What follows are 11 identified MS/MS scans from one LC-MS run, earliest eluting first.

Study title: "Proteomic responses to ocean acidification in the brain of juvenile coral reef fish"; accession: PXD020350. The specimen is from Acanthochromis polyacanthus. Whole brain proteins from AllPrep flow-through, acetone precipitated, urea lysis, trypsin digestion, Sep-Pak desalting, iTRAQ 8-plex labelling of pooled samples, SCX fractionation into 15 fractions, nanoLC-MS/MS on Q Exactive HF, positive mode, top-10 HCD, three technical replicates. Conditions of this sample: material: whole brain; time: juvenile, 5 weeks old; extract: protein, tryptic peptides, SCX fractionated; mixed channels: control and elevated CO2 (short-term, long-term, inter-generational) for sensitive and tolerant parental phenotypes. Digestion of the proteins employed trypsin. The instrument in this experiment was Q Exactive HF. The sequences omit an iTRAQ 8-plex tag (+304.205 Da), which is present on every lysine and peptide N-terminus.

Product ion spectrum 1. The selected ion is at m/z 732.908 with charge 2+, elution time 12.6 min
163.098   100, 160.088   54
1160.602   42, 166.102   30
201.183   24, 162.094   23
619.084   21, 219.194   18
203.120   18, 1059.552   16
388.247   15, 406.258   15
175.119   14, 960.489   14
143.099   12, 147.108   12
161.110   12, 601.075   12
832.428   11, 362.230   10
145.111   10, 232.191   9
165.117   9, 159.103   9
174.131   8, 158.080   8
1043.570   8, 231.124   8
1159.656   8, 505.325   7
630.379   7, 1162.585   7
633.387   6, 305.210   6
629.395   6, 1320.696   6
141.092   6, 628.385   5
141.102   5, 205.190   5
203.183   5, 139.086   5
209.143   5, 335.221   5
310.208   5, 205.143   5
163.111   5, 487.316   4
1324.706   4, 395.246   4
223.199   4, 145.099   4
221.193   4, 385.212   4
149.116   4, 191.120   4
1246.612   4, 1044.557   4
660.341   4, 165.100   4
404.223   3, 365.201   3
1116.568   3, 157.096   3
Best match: TVQTAAANAASR
Certainty: highly likely
Theoretical neutral mass: 1463.7999 Da; Backbone bonds with an ion: 6 of 11; Stretches of unproven order: T4-A5, A6-N8, A9-S11
Ions assigned: y1 175.119; intact tag 305.210; y4 404.223; b1 406.258; b2-H2O 487.316; b2 505.325; b3 633.387; y7 660.341; y9 832.428; y10 960.489; b8-H2O 1043.570; b8-NH3 1044.557; y11 1059.552

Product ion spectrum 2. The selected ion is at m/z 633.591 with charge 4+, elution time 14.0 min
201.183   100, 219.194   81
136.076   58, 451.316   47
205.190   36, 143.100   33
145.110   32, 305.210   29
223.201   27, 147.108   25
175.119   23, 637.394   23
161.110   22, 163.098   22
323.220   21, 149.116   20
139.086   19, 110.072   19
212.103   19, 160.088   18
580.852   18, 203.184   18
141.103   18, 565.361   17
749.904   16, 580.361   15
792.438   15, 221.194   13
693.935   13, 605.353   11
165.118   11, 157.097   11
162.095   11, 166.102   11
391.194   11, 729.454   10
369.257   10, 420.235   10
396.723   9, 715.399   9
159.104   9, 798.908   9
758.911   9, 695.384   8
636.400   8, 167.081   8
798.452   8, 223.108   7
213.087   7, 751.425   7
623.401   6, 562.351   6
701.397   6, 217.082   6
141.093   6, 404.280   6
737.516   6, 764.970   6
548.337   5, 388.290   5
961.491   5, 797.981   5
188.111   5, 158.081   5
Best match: KTGQADGYSYTDANK
Certainty: almost certain
Theoretical neutral mass: 2530.3432 Da; Backbone bonds with an ion: 8 of 14; Stretches of unproven order: T2-D6, G7-Y8, Y10-T11
Ions assigned: imm(Y) 136.076; intact tag 305.210; b1++ 369.257; y1 451.316; y2-NH3 548.337; y2 565.361; b6++ 605.353; y3 636.400; b8++ 715.399; b1 737.516; b9-H2O++ 749.904; y4 751.425; b9++ 758.911

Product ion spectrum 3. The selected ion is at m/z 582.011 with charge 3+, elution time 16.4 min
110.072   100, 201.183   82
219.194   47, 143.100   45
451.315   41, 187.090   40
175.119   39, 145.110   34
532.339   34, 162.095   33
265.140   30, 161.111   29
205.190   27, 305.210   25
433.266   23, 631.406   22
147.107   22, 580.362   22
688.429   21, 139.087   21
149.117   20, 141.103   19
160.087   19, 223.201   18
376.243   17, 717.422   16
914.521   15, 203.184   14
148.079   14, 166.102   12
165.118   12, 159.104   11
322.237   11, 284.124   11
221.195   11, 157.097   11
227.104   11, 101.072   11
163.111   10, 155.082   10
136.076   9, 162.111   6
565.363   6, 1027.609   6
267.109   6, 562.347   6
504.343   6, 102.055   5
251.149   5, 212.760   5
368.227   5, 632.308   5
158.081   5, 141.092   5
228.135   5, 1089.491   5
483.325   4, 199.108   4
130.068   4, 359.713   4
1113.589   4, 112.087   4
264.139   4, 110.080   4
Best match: AGVVGPELHEK
Certainty: almost certain
Theoretical neutral mass: 1743.0140 Da; Backbone bonds with an ion: 9 of 10; Stretches of unproven order: P6-E7
Ions assigned: imm(E) 102.055; imm(H) 110.072; internal GPE 284.124; intact tag 305.210; b1 376.243; b2 433.266; y1 451.315; a3 504.343; b3 532.339; y2-H2O 562.347; y2 580.362; b4 631.406; b5 688.429; y3 717.422; b7 914.521; b8 1027.609

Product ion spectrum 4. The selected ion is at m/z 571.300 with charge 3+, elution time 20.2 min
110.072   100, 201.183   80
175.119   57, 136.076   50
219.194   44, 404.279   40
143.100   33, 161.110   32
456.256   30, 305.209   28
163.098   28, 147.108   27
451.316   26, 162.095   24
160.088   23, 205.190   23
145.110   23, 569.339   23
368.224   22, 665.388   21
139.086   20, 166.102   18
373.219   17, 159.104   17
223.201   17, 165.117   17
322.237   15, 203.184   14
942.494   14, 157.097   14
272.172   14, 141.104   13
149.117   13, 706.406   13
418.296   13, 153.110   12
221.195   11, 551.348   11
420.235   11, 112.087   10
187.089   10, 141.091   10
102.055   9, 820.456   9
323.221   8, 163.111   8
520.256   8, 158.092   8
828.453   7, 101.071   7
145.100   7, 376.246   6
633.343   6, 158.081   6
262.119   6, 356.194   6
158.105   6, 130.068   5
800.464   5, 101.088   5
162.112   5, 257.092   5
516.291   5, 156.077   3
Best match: VFNYNHLM[Oxidation]PTR
Certainty: almost certain
Theoretical neutral mass: 1710.8819 Da; Backbone bonds with an ion: 9 of 10; Stretches of unproven order: P9-T10
Ions assigned: imm(H) 110.072; imm(R-NH3) 112.087; imm(Y) 136.076; y1-NH3 158.092; y1 175.119; intact tag 305.209; y3-NH3 356.194; y3 373.219; b1 404.279; y4-CH4SO 456.256; y4 520.256; b2 551.348; y5-CH4SO 569.339; y5 633.343; b3 665.388; a4 800.464; b4 828.453; b5 942.494

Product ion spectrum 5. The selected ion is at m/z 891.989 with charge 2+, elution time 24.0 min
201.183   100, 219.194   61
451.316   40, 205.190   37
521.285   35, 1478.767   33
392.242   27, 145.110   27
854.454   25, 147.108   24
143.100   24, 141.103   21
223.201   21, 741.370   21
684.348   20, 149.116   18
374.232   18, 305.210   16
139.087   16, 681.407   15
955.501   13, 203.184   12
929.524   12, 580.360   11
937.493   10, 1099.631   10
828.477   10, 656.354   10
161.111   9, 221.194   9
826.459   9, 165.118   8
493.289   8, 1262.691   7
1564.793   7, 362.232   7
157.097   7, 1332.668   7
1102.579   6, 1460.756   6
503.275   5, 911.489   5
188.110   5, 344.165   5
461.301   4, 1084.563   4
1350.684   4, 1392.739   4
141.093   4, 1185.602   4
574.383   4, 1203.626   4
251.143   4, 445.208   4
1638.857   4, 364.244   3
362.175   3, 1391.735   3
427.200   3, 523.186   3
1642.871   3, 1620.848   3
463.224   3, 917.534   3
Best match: SEYGLTFTEK
Certainty: almost certain
Theoretical neutral mass: 1781.9661 Da; Backbone bonds with an ion: 9 of 9; Stretches of unproven order: none
Ions assigned: intact tag 305.210; a1 364.244; b1 392.242; y1 451.316; a2 493.289; b2-H2O 503.275; b2 521.285; y2 580.360; a3 656.354; y3 681.407; b3 684.348; b4 741.370; a5 826.459; y4 828.477; b5 854.454; y5 929.524; b6-H2O 937.493; b6 955.501; b7-H2O 1084.563; y7 1099.631; b7 1102.579; b8-H2O 1185.602; b8 1203.626; y8 1262.691; b9 1332.668; y9 1391.735; y9 M+1 1392.739

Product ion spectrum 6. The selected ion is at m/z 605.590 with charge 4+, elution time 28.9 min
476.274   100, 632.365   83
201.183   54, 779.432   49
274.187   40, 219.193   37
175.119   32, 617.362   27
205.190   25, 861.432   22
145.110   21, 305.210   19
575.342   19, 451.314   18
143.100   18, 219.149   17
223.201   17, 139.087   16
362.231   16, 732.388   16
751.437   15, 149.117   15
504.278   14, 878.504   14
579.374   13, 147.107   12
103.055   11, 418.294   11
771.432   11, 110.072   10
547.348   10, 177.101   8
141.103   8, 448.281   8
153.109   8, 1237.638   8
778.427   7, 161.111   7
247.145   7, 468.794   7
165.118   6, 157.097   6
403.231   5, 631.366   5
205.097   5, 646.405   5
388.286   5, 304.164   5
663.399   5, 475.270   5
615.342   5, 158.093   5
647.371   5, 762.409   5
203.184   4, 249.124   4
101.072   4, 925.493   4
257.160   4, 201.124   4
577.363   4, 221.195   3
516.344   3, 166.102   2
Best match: GNVGFVFTKEDLTEVR
Certainty: almost certain
Theoretical neutral mass: 2418.3368 Da; Backbone bonds with an ion: 14 of 15; Stretches of unproven order: F7-T8
Ions assigned: internal VG 157.097; y1-NH3 158.093; y1 175.119; internal GF-CO 177.101; internal GF 205.097; internal FV-CO 219.149; internal FV 247.145; internal FT 249.124; y2-NH3 257.160; y2 274.187; internal VGF 304.164; b1 362.231; y3 403.231; a2 448.281; b2 476.274; y4 504.278; a3 547.348; b3 575.342; b4-NH3 615.342; y5 617.362; b4 632.365; y8++ 647.371; internal TKE 663.399; y6 732.388; a5 751.437; b5-NH3 762.409; y10++ 771.432; internal TKED 778.427; b5 779.432; y7 861.432; b6 878.504

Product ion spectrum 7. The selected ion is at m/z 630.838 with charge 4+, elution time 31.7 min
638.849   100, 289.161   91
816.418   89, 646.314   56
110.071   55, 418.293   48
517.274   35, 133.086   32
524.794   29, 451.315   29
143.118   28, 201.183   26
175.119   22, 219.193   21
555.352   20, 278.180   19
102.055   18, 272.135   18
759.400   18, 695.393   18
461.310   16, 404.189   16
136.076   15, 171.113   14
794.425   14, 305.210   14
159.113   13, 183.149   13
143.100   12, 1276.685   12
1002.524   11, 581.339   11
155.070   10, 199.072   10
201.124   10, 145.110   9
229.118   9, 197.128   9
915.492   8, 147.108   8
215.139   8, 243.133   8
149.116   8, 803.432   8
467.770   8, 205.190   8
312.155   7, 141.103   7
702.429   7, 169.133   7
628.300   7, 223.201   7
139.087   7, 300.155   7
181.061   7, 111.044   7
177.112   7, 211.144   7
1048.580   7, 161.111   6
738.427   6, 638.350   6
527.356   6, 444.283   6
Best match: RPFTQNLDLESVGIELDNR
Certainty: almost certain
Theoretical neutral mass: 2519.3287 Da; Backbone bonds with an ion: 15 of 18; Stretches of unproven order: P2-Q5
Ions assigned: imm(E) 102.055; internal GI-CO 143.118; internal GI 171.113; y1 175.119; internal LD-CO 201.124; internal LE-CO 215.139; internal LD 229.118; internal LE 243.133; y2-NH3 272.135; y2 289.161; internal GIE 300.155; intact tag 305.210; y3 404.189; b1 461.310; b5++ 467.770; y4 517.274; b6++ 524.794; b7++ 581.339; y5-H2O 628.300; b8++ 638.849; y5 646.314; b9++ 695.393; y6 759.400; b11-H2O++ 794.425; b11++ 803.432; y7 816.418; y8 915.492; y9 1002.524; b6 1048.580; b8 1276.685

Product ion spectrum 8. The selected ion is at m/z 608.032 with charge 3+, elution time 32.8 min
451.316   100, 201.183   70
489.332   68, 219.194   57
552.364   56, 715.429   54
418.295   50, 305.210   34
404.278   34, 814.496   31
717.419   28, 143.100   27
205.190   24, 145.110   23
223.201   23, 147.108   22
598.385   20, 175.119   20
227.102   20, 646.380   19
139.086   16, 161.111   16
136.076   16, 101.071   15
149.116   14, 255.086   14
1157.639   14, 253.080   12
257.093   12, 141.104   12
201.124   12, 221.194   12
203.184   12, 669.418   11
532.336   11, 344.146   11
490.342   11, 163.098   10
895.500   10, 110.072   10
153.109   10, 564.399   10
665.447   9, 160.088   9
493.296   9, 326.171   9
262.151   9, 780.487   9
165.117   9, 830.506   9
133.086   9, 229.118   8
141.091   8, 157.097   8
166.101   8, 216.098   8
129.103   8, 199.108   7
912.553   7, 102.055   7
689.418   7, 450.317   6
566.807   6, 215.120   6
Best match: LAPEVLDDLTK
Certainty: almost certain
Theoretical neutral mass: 1821.0709 Da; Backbone bonds with an ion: 8 of 10; Stretches of unproven order: P3-E4
Ions assigned: imm(E) 102.055; intact tag 305.210; internal PEV 326.171; internal LDD 344.146; b1 418.295; y1 451.316; b2 489.332; y2 552.364; y3 665.447; b4 715.429; b5 814.496; y5 895.500; b8 1157.639

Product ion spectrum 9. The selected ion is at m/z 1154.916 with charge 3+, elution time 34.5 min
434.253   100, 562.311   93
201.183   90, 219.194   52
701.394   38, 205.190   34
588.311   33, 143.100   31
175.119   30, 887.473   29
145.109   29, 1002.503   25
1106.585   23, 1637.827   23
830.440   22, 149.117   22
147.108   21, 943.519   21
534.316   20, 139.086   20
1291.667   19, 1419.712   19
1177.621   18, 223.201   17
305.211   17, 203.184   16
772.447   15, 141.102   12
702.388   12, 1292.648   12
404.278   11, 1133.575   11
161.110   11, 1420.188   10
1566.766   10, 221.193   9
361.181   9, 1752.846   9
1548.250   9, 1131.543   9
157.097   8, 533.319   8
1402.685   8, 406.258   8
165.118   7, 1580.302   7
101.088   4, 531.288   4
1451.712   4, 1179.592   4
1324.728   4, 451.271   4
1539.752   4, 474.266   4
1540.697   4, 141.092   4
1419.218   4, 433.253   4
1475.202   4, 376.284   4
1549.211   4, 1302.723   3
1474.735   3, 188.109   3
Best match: EQPLDDEM[Oxidation]KDAFQNAYLELGGLGER
Certainty: almost certain
Theoretical neutral mass: 3461.7234 Da; Backbone bonds with an ion: 23 of 24; Stretches of unproven order: M8-K9
Ions assigned: y1 175.119; intact tag 305.211; y3 361.181; a1 406.258; b1 434.253; y4 474.266; y5 531.288; a2 534.316; b2 562.311; y6 588.311; y7 701.394; b4 772.447; y8 830.440; b5 887.473; y9 943.519; b6 1002.503; y10 1106.585; b7 1131.543; precursor-CH4SO+++ 1133.575; y11 1177.621; y12 1291.667; y22++ 1402.685; y13 1419.712; y14 1566.766; b23++ 1580.302; y15 1637.827; y16 1752.846

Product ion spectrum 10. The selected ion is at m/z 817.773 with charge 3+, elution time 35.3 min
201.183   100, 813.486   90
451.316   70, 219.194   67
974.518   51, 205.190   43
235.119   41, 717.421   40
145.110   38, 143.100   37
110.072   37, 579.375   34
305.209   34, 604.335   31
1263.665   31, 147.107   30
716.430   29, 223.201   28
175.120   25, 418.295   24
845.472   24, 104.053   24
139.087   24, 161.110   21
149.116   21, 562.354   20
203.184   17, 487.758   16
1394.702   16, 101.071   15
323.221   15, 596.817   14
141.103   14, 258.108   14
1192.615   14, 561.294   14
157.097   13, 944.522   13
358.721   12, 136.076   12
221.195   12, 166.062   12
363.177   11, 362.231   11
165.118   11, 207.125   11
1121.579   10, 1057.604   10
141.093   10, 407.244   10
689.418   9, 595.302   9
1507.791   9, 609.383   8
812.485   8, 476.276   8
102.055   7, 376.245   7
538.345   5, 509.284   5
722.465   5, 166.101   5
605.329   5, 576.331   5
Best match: GNQLQEFAAMLMPHQK
Certainty: almost certain
Theoretical neutral mass: 2450.3024 Da; Backbone bonds with an ion: 15 of 15; Stretches of unproven order: none
Ions assigned: imm(Q) 101.071; imm(E) 102.055; imm(M) 104.053; imm(H) 110.072; internal PH-CO 207.125; internal PH 235.119; internal QE 258.108; intact tag 305.209; y3++ 358.721; b1 362.231; internal PHQ 363.177; y4++ 407.244; y1 451.316; b2 476.276; y2-NH3 562.354; a3 576.331; y2 579.375; b3 604.335; a4 689.418; y3 716.430; b4 717.421; y4 813.486; b5 845.472; y5 944.522; b6 974.518; y6 1057.604; b7 1121.579; b8 1192.615; b9 1263.665; b10 1394.702; b11 1507.791

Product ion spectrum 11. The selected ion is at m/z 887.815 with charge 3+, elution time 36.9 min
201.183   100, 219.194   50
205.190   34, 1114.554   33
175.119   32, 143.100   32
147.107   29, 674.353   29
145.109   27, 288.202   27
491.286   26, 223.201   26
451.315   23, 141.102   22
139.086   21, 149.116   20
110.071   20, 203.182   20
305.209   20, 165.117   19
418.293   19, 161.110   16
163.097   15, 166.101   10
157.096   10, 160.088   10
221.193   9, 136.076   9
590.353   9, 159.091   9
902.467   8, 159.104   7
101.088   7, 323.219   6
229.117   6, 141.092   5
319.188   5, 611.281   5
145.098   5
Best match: WVTYFNKPDIDAWELR
Certainty: highly likely
Theoretical neutral mass: 2660.4212 Da; Backbone bonds with an ion: 7 of 15; Stretches of unproven order: T3-K7, P8-D9, I10-D11, A12-E14
Ions assigned: imm(Y) 136.076; imm(W) 159.091; y1 175.119; y2 288.202; intact tag 305.209; b1 491.286; b2 590.353; y5 674.353; y7 902.467; y9 1114.554